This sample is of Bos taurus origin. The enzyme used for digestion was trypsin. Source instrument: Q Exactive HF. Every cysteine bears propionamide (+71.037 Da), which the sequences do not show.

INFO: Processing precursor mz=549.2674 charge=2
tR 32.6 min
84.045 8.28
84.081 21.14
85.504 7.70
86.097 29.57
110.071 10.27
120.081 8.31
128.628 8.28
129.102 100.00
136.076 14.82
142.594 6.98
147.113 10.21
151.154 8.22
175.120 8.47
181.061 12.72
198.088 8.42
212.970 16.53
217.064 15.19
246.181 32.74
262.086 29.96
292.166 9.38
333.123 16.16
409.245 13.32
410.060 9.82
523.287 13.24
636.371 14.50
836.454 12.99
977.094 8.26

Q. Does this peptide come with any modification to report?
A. Yes. On the peptide: oxidation on M1.

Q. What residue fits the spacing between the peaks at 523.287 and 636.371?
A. Observed 113.084, residue mass 113.084, matched to leucine or isoleucine (L/I).

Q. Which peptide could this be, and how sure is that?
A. M[+15.9949]NAELNYKV
ID confidence: 99%

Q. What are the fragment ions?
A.
  246.18 y2
  409.25 y3
  523.29 y4
  636.37 y5
  836.45 y7
  262.09 b2
  333.12 b3
  198.09 b2-CH4SO
  84.05 imm(E-H2O)
  84.08 imm(K-NH3)
  86.10 imm(L/I)
  136.08 imm(Y)

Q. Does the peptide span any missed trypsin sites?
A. 1 altogether: after K8.

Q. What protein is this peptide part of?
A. Glycolipid transfer protein (GLTP, P68265), residues 201 to 209.

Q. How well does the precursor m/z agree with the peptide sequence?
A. The m/z calculates to 549.2684, so the error is -1.9 ppm.